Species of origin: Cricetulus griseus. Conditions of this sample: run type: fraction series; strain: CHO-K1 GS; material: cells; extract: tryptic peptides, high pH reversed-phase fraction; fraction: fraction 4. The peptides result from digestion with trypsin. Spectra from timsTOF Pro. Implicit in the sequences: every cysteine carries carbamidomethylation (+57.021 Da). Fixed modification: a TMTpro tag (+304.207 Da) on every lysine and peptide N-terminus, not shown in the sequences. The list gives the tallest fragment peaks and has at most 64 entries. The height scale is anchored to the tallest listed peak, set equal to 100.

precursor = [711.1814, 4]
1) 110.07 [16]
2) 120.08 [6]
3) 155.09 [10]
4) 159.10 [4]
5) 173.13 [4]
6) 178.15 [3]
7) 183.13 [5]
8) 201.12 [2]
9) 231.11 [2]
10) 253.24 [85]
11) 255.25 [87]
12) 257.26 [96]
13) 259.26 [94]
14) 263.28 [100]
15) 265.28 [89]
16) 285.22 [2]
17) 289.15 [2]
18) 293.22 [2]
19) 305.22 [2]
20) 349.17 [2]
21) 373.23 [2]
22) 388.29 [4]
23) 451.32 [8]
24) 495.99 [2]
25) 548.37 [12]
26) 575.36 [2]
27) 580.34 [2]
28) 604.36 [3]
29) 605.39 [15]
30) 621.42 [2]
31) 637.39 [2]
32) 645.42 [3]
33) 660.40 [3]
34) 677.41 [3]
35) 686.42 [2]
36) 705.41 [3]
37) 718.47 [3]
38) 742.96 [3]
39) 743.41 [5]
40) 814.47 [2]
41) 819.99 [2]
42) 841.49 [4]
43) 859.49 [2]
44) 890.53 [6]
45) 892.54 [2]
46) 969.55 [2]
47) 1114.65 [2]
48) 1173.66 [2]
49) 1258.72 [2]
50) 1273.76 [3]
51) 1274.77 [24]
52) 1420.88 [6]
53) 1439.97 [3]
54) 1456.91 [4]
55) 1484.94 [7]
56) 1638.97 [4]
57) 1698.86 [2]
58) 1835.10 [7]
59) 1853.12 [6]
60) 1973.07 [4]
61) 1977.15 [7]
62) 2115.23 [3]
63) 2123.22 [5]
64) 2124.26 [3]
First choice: EIGTHKPLPGITVGDIGPK
Certainty: strong, 90%
Modified residues: only the fixed ones | Formula: C111[13C]21H220N26[15N]6O35 | Precursor mass error: +0.7 ppm | Intensity explained: 15% | Bonds covered: 12 of 18 | Order not shown by the fragments: E1-G3, H5-K6, P9-G10, I11-T12, G14-D15
Peaks accounted for: 110.07 (imm(H)), 305.22 (whole tag), 451.32 (y1), 548.37 (y2), 604.36 (b3), 605.39 (y3), 677.41 (b7-H2O²⁺), 686.42 (b7²⁺), 705.41 (b4), 718.47 (y4), 742.96 (b8²⁺), 819.99 (b10²⁺), 890.53 (y6), 1274.77 (b6), 1638.97 (b10), 1835.10 (b12-H2O), 1853.12 (b12), 2124.26 (b15)